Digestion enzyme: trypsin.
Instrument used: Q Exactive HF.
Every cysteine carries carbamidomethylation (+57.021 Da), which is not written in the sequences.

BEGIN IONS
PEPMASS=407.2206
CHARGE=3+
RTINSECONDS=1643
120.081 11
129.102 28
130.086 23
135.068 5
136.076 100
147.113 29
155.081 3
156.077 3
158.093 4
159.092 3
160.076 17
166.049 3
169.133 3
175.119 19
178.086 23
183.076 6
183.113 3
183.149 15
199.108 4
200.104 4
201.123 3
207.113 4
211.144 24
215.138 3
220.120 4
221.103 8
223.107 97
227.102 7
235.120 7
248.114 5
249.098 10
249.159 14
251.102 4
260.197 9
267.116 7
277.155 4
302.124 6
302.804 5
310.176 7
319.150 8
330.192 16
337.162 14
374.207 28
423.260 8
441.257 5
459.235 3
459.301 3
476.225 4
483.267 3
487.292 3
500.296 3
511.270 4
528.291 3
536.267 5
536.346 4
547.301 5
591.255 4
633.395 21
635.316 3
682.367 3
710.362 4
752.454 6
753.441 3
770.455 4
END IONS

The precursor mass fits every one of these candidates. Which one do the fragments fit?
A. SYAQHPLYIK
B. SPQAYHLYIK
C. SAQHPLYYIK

A
Count of matched b and y ions: 7 for A, 4 for B and 3 for C.

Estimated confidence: very strong
Fragment matches: {"immonium Y": 136.076, "a2": 223.107, "y1": 147.113, "y1-18": 129.102, "PLY internal": 374.207, "PL internal": 211.144, "y1-17": 130.086, "y5": 633.395, "PL-28 internal": 183.149, "LY-28 internal": 249.159, "AQH internal": 337.162, "y2": 260.197, "y3": 423.260, "HP internal": 235.120, "AQ internal": 200.104, "y4": 536.346, "b2": 251.102, "y6": 770.455, "LY internal": 277.155, "PLYI internal": 487.292}